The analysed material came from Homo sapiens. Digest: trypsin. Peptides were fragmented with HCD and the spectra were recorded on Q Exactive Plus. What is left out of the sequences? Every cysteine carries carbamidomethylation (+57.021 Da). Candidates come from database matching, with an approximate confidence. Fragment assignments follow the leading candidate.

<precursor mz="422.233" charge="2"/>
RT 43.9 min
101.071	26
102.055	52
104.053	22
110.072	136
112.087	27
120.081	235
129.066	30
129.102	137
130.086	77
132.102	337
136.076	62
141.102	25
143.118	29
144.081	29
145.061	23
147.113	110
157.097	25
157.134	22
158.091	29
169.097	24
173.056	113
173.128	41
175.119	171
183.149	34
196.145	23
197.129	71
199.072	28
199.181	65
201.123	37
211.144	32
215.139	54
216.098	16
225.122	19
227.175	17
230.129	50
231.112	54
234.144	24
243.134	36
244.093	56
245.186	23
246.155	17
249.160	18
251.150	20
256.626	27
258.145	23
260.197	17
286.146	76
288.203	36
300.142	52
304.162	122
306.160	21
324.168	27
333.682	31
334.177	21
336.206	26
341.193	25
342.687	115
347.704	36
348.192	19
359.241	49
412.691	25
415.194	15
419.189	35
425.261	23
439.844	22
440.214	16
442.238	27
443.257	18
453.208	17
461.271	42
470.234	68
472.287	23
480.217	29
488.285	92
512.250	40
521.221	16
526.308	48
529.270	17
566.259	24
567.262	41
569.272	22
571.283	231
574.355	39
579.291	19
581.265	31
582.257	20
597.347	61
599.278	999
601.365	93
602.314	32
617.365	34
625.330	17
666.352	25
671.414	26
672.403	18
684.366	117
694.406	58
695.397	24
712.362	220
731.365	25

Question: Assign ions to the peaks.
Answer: 599.28 -> b5; 132.10 -> y1; 571.28 -> a5; 712.36 -> b6; 684.37 -> a6; 470.23 -> b4; 102.06 -> E immonium; 300.14 -> b5^2; 512.25 -> int PREE; 581.27 -> b5-18; 442.24 -> a4; 324.17 -> b3-17; 112.09 -> R-17 immonium; 341.19 -> b3; 157.10 -> a2; 245.19 -> y2; 582.26 -> b5-17; 625.33 -> int PREEI; 227.18 -> y2-18; 453.21 -> b4-17; 415.19 -> int REE

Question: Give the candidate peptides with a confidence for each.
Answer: SPREEIL (90%)

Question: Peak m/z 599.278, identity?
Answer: The ion b5 accounts for m/z 599.278: the first 5 residues (SPREE), charge 1+.